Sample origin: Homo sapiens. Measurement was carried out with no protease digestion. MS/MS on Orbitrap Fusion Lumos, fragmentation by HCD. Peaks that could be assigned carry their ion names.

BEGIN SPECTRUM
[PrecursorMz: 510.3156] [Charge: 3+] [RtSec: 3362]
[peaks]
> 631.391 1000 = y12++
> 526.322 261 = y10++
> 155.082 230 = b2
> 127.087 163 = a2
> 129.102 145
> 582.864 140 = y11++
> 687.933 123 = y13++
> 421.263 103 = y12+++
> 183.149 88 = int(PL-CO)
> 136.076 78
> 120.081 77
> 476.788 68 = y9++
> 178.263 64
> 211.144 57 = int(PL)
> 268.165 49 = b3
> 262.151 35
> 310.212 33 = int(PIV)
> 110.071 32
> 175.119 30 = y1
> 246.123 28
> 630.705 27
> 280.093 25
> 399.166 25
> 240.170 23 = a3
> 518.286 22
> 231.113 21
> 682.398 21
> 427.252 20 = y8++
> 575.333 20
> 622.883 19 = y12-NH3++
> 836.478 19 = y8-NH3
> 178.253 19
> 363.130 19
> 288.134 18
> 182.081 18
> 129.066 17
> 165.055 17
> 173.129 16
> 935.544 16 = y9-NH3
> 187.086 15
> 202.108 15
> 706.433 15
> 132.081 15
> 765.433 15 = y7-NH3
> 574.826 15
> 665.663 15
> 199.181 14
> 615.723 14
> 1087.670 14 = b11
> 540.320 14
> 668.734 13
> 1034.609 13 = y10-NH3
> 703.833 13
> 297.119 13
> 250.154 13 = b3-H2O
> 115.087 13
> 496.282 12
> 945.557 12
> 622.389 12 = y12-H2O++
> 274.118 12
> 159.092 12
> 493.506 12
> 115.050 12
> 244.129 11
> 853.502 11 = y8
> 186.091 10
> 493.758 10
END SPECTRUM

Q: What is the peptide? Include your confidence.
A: GPLPIVVASPRGPLR, 99%